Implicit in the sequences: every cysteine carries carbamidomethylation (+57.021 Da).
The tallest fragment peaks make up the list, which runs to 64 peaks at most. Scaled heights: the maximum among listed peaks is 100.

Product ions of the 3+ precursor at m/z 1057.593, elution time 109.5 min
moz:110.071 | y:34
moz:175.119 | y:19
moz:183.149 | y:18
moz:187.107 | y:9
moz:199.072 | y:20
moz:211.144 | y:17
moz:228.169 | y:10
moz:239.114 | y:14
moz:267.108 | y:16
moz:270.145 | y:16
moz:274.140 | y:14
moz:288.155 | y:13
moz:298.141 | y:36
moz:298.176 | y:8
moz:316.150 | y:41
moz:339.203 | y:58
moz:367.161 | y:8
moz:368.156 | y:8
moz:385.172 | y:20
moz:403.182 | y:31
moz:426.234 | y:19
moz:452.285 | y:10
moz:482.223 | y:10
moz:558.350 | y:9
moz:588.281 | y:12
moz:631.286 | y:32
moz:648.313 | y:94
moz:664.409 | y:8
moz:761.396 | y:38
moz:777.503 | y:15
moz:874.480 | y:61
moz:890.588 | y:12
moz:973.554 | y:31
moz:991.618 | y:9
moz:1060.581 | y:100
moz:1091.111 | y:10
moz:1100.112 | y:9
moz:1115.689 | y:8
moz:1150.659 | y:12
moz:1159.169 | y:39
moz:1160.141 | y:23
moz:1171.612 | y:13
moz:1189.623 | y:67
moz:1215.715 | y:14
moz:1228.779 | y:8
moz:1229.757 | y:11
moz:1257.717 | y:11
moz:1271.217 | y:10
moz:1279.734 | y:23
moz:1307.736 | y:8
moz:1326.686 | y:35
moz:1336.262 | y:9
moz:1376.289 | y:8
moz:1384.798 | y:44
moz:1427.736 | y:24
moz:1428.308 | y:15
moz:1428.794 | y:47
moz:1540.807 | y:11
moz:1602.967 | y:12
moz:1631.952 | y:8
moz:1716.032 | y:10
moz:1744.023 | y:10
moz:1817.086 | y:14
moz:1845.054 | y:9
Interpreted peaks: 175.12 (y1 +R), 648.31 (y6), 761.40 (y7 +L), 874.48 (y8 +L), 973.55 (y9 +V), 1060.58 (y10 +S), 1189.62 (y11 +E), 1326.69 (y12 +H), 1427.74 (y13 +T), 1540.81 (y14 +L), 1159.17 (y21^2), 1215.72 (y22^2 +I), 1279.73 (y23^2 +Q), 1336.26 (y24^2 +I), 1384.80 (y25^2 +P), 1428.31 (y26^2 +S), 316.15 (b3 +[+42.0106]-SSV), 403.18 (b4 +S), 1307.74 (b12), 1744.02 (b16), 239.11 (y4-NH3^2), 631.29 (y6-NH3), 1171.61 (y11-H2O), 1150.66 (y21-NH3^2), 1271.22 (y23-NH3^2), 1376.29 (y25-NH3^2), 199.07 (b2-H2O), 298.14 (b3-H2O), 385.17 (b4-H2O), 482.22 (b5-H2O), 1091.11 (b20-NH3^2), 288.16 (a3), 1716.03 (a16), 183.15 (int(PI-CO)), 187.11 (int(SV)), 211.14 (int(PI)), 267.11 (int(HE)), 274.14 (int(SVS)), 298.18 (int(SPI)), 339.20 (int(PIQ)), 368.16 (int(THE)), 426.23 (int(SPIQ)), 452.29 (int(PIQI)), 664.41 (int(PSRLPL)), 110.07 (imm(H))
Potential peptides:
* [+42.0106]-SSVSPIQIPSRLPLLLTHESVLLPGSTMR, 99%
Molecular formula: C141H240N38O42S | Monoisotopic mass: 3169.7533 Da | Explained intensity: 82% | Bond coverage: 17 of 28 | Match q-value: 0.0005 | Species: Mus musculus | Order taken from the database: S1-V3, P9-L12, P13-L15, P24-M28

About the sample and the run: The biological source of the sample is Mus musculus. The study asks which neuronal proteins are proteolytically processed during glutamate-induced excitotoxicity, using N-terminomics (TAILS) on cultured mouse cortical neurons. Untreated neurons and neurons treated with 100 µM glutamate, with or without 20 µM calpeptin, for 30 or 240 min were differentially dimethyl-labelled and combined 1:1, in three biological replicates. These runs appear to be fractions of a calpeptin plus glutamate, 240 min, replicate 3 mix. RIPA lysates, acetone precipitation, reduction/alkylation, light/heavy formaldehyde dimethylation, 1:1 mixing, trypsin digestion, polyglycerol-aldehyde negative selection of N-terminal peptides (TAILS), SDB-RPS desalting, fractionation, LC-MS/MS on LTQ-Orbitrap. Experimental condition: strain: C57BL/6; material: primary cortical neurons (embryonic, 7 days in vitro); medium: neurobasal medium with B27; extract: N-terminal peptide enrichment (TAILS); fraction: fraction 2. Peptides were produced with trypsin as the protease. How were the spectra acquired? On LTQ Orbitrap, using HCD.